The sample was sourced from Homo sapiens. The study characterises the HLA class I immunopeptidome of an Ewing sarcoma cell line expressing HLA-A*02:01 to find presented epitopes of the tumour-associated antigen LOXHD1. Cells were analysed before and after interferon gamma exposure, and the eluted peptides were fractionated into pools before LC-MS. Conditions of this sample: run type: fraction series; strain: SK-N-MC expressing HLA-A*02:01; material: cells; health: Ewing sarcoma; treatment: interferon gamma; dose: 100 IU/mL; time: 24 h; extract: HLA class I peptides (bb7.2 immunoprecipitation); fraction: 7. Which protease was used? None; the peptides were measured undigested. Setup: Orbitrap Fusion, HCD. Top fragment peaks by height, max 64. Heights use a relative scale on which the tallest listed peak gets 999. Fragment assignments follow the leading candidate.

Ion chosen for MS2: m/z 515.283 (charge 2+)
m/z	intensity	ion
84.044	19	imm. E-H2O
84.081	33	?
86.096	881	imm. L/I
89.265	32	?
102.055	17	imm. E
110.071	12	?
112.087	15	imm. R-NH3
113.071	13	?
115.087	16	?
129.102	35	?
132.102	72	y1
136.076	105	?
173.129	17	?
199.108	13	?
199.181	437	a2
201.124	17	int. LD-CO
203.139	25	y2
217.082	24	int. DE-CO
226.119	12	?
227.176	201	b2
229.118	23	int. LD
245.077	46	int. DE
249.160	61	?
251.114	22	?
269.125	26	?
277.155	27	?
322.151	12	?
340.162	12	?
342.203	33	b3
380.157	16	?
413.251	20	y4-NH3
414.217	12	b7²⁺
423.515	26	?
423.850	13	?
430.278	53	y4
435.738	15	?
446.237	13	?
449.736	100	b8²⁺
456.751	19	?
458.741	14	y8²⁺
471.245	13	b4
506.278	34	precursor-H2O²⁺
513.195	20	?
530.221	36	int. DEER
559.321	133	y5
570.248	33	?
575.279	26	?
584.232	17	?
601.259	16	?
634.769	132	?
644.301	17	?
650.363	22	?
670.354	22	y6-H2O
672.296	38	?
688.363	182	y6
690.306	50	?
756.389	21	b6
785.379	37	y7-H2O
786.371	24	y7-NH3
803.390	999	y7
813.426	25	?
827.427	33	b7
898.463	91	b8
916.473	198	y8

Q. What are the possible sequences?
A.
1) LLDEERAAL (confidence 99%)

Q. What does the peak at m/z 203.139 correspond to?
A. Identity of m/z 203.139: y2 - the last 2 residues (AL), charge 1+.

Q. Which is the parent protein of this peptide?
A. Coiled-coil domain-containing protein 85C (CCDC85C, A6NKD9), residues 150 to 158.

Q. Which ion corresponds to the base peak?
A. The peak at m/z 803.390 comes from y7, that is, the last 7 residues (DEERAAL), charge 1+.